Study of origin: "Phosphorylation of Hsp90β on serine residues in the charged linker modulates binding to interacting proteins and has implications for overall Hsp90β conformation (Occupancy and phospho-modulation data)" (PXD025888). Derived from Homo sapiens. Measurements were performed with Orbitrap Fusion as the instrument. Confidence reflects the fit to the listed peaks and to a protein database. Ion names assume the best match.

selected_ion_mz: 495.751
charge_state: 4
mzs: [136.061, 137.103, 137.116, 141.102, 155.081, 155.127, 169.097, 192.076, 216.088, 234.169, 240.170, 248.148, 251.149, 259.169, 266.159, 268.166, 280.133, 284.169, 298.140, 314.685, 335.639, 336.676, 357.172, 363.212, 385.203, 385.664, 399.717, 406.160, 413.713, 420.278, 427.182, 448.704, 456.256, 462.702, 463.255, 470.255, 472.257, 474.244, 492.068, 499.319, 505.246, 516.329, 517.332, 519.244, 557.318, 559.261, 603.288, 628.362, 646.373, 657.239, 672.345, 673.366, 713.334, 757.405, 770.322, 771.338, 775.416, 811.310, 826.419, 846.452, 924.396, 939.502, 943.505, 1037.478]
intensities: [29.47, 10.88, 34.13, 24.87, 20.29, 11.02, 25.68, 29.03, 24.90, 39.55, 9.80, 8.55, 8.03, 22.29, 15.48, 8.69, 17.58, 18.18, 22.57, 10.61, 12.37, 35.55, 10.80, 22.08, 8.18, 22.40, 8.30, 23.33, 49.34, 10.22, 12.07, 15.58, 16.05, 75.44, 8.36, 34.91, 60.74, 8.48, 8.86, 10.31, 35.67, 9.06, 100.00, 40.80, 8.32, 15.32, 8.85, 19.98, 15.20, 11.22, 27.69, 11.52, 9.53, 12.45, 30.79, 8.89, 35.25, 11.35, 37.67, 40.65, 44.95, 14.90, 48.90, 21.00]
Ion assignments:
m/z 155.127: y1+ +K[Label:13C(6)15N(2)]
m/z 284.169: y2+ +E
m/z 420.278: y3+ +K[Label:13C(6)15N(2)]
m/z 517.332: y4+ +P
m/z 259.169: y4++
m/z 646.373: y5+ +E
m/z 775.416: y6+ +E
m/z 846.452: y7+ +A
m/z 943.505: y8+ +P
m/z 472.257: y8++
m/z 251.149: b2+ +IH
m/z 770.322: b6+
m/z 385.664: b6++
m/z 924.396: b8+ +PG
m/z 462.702: b8++
m/z 1037.478: b9+ +L
m/z 519.244: b9++
m/z 603.288: b11++ +PA
m/z 137.116: y1-H2O+
m/z 266.159: y2-H2O+
m/z 499.319: y4-H2O+
m/z 628.362: y5-H2O+
m/z 314.685: y5-H2O++
m/z 757.405: y6-H2O+
m/z 463.255: y8-H2O++
m/z 672.345: b6-H3PO4+
m/z 336.676: b6-H3PO4++
m/z 385.203: b7-H3PO4++
m/z 826.419: b8-H3PO4+
m/z 413.713: b8-H3PO4++
m/z 939.502: b9-H3PO4+
m/z 470.255: b9-H3PO4++
m/z 559.261: b10-NH3++
m/z 141.102: int PA-CO
m/z 155.081: int PG
m/z 169.097: int PA
m/z 234.169: int PK[Label:13C(6)15N(2)]
m/z 268.166: int PGL
m/z 280.133: int PAE-H2O
m/z 298.140: int PAE
m/z 363.212: int EPK[Label:13C(6)15N(2)]
m/z 427.182: int PAEE
m/z 771.338: b6+ 13C
Likeliest peptide: IHR[Label:13C(6)15N(4)]AS[Phospho]DPGLPAEEPK[Label:13C(6)15N(2)]EK[Label:13C(6)15N(2)] (prob. 0.99)
Modified residues: a heavy SILAC label on R3, phosphorylation on S5, a heavy SILAC label on K15 and a heavy SILAC label on K17
Theoretical neutral mass: 1978.9724 Da
Matched intensity: 79%
Bonds covered: 11 of 16
Source protein: Multifunctional protein CAD (CAD, P27708)
Protein positions: 1855-1871
Order not shown by the fragments: I1-H2, R3-D6, P7-G8